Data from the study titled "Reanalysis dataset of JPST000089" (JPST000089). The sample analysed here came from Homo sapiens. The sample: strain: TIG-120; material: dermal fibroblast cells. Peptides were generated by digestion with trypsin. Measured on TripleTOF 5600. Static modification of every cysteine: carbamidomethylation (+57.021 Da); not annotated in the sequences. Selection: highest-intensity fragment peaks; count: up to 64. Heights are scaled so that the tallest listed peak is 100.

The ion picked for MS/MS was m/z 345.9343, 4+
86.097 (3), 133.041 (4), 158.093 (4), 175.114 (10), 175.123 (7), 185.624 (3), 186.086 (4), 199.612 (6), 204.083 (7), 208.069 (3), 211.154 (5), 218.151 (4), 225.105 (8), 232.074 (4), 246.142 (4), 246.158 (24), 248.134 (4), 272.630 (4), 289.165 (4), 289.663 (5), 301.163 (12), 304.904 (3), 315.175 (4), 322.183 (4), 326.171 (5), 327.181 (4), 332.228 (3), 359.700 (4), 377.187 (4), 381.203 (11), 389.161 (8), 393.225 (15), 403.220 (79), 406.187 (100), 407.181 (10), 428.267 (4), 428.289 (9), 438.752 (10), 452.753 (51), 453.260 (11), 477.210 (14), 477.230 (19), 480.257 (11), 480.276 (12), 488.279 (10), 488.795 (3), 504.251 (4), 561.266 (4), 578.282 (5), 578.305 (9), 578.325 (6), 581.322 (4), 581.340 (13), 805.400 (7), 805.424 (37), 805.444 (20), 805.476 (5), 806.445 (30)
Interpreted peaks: y2+ at 246.158, y3+ at 406.187, y4+ at 477.230, b3+ at 381.203, b4+ at 480.276, b5++ at 289.165, b7+ at 805.424, b7++ at 403.220, b8++ at 452.753, b9++ at 488.279, y1-NH3+ at 158.093, y3-NH3+ at 389.161, int PLD at 326.171, Imm-L/I at 86.097
Match: SHRVPLDVACAR (99%)
Chemical formula: C57H97N21O17S
Theoretical neutral mass: 1379.7092 Da
Error: -0.8 ppm
Intensity explained: 54%
Bonds covered: 7 of 11
Protein match: Plectin (PLEC, Q15149)
Protein positions: 3286-3297
Species: Homo sapiens
Precursor neutral mass: 1379.708 Da